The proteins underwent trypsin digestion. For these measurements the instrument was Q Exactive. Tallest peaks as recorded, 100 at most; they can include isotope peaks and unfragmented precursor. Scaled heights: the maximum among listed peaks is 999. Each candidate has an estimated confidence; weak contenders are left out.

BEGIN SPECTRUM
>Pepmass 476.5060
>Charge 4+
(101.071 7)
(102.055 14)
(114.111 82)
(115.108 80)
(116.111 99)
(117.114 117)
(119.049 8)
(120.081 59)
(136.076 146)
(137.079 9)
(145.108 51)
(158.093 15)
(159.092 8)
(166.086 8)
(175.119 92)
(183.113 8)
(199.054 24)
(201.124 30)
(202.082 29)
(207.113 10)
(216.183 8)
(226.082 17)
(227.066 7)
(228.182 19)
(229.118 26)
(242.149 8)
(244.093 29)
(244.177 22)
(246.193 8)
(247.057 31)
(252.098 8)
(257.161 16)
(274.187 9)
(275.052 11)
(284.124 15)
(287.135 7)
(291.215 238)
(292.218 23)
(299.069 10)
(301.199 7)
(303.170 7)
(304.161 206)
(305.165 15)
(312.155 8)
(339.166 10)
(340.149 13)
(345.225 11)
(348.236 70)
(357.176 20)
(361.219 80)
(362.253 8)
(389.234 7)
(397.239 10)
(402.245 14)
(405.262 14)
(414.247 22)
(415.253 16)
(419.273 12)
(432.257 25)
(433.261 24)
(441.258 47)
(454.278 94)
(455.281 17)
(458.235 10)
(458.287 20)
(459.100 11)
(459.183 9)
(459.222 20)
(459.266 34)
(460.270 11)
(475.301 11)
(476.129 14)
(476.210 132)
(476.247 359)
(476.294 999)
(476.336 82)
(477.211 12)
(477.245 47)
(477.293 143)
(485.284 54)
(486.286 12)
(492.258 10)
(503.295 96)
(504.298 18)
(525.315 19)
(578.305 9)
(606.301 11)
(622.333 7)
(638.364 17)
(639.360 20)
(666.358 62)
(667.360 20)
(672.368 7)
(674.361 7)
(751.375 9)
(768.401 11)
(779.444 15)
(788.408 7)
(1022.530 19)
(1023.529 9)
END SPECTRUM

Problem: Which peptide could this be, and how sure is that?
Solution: [iTRAQ4plex]-VTSAYLQDIENAYK[iTRAQ4plex] 99%

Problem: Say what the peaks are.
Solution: 101.07 = Imm-Q, 102.06 = Imm-E, 114.11 = reporter ion, 115.11 = reporter ion, 116.11 = reporter ion, 117.11 = reporter ion, 136.08 = Imm-Y, 137.08 = Imm-Y 13C, 145.11 = intact tag, 216.18 = a1, 244.18 = b1, 274.19 = y1-NH3, 291.22 = y1, 292.22 = y1 13C, 345.23 = b2, 357.18 = int LQD, 414.25 = b3-H2O, 432.26 = b3, 454.28 = y2, 455.28 = y2 13C, 475.30 = a4, 476.25 = int AYLQ, 485.28 = b4-H2O, 486.29 = b4-H2O 13C, 503.30 = b4, 504.30 = b4 13C, 525.32 = y3, 622.33 = y4-NH3, 638.36 = a5, 639.36 = y4, 666.36 = b5, 667.36 = b5 13C, 751.38 = y5-NH3, 768.40 = y5, 779.44 = b6, 1022.53 = b8, 1023.53 = b8 13C

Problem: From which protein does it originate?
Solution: NADH dehydrogenase [ubiquinone] 1 alpha subcomplex subunit 10, mitochondrial (Ndufa10, Q99LC3), residues 229 to 242.

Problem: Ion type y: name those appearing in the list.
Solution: y1, y2, y3, y4 and y5.

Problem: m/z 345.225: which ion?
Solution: You are looking at b2 at m/z 345.225, which corresponds to the first 2 residues (VT), charge 1+.